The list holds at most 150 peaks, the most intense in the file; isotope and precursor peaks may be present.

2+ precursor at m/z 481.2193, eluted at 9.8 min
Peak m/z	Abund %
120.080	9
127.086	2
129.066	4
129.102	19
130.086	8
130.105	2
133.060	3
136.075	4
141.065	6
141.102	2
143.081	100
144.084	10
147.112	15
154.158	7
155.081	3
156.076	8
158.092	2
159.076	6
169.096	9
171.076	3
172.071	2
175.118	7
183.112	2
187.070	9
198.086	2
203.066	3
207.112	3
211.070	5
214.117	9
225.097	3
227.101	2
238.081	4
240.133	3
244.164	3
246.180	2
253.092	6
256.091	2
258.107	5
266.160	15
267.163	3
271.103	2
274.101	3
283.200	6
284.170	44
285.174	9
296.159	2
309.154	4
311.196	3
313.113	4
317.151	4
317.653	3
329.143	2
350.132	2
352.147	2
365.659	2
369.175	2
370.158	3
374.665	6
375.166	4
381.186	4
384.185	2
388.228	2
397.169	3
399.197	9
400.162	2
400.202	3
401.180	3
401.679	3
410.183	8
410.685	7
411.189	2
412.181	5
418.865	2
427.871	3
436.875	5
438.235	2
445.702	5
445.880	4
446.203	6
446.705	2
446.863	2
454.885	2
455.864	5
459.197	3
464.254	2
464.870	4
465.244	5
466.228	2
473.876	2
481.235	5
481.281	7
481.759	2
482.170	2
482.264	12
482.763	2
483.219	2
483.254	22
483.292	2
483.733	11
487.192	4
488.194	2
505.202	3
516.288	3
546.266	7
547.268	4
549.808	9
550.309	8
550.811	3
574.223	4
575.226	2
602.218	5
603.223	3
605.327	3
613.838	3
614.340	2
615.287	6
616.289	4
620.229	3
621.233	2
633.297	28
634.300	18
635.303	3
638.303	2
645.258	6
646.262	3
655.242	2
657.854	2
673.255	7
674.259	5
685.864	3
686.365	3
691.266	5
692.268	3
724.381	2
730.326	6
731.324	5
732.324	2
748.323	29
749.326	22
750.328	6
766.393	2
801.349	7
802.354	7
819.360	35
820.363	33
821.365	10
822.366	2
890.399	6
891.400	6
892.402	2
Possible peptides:
  AAADSFDHK [firm]
Modifications: none; Elemental formula: C41H60N12O15; Protein match: Parvalbumin alpha (Pvalb, P32848); Taxon: Mus musculus; Peptide ends: one end was not made by the enzyme; Order not fixed by the main ion series: none
Peak annotations:
y1: 147.112
y2: 284.170
y3: 399.197
y4: 546.266
y5: 633.297
y5++: 317.151
y6: 748.323
y6++: 374.665
y7: 819.360
y7++: 410.183
y8: 890.399
y8++: 445.702
b2: 143.081
b3: 214.117
b4: 329.143
y1-H2O: 129.102
y1-NH3: 130.086
y2-H2O: 266.160
y3-H2O: 381.186
y5-H2O: 615.287
y6-H2O++: 365.659
y7-H2O: 801.349
y7-H2O++: 401.180
internal AD-CO: 159.076
internal AD: 187.070
internal DS: 203.066
internal DH-CO: 225.097
internal DH: 253.092
internal ADS-H2O: 256.091
internal AAD: 258.107
internal ADS: 274.101
internal DSF: 350.132
internal FDH: 400.162
internal SFDH: 487.192
Imm-F: 120.080
y1-H2O M+1: 130.105
b2 M+1: 144.084
y2-H2O M+1: 267.163
y2 M+1: 285.174
y5++ M+1: 317.653
y6++ M+1: 375.166
y3 M+1: 400.202
y7-H2O++ M+1: 401.679
y7++ M+1: 410.685
y7++ M+2: 411.189
y8++ M+1: 446.203
y8++ M+2: 446.705
internal SFDH M+1: 488.194
y4 M+1: 547.268
y5-H2O M+1: 616.289
y5 M+1: 634.300
y5 M+2: 635.303
y6 M+1: 749.326
y6 M+2: 750.328
y7-H2O M+1: 802.354
y7 M+1: 820.363
y7 M+2: 821.365
y7 M+3: 822.366
y8 M+1: 891.400
y8 M+2: 892.402

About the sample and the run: Sample species: Mus musculus. Recorded for this sample: strain: C57BL/6J; material: quadriceps muscle; extract: multiplexed kinase inhibitor bead enrichment. Digestion was done with trypsin. Spectra were recorded on Q Exactive HF using HCD fragmentation.